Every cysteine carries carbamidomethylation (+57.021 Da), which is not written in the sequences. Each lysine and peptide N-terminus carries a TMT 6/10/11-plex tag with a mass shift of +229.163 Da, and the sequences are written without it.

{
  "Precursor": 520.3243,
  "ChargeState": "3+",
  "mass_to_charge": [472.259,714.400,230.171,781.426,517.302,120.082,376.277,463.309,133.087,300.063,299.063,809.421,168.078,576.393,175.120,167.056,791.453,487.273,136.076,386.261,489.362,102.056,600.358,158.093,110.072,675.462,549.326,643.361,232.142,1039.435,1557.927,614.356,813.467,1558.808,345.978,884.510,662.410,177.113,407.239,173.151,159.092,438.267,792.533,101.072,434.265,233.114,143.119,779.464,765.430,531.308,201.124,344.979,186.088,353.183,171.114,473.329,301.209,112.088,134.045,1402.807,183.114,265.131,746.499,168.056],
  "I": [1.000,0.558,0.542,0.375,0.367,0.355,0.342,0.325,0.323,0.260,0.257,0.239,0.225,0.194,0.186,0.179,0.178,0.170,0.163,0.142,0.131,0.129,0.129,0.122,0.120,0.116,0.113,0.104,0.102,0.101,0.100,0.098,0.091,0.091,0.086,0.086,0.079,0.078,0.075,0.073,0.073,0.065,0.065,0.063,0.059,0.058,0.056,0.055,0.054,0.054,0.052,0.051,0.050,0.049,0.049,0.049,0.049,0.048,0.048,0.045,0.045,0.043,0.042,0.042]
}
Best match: AQAEALAVISK - probable
Mods: only the fixed ones
Calculated mass: 1557.9496 Da
Error: +0.9 ppm
Intensity explained: 20%
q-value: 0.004
Protein's organism: Cupriavidus necator
Fragment assignments: 376.277: y1, 463.309: y2, 576.393: y3, 675.462: y4, 746.499: y5, 301.209: b1, 813.467: b6, 884.510: b7, 101.072: imm Q, 102.056: imm E, 230.171: whole tag

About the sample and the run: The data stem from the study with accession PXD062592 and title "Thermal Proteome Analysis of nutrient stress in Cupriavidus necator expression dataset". Source organism: Cupriavidus necator H16. The study examines how Cupriavidus necator H16 responds to nitrogen limitation, which induces PHA bioplastic production. Cells were grown 48 h in minimal gluconate medium with full or limited ammonium. They were compared by expression proteomics and by TMT-labelled thermal proteome profiling of intact cells across a heat gradient. Sample conditions: strain: H16; material: cells. Protein digestion was performed with trypsin. The peptides were measured on Q Exactive. Peaks come from MaxQuant's processed lists, in which most multiply charged fragments are given as 1+.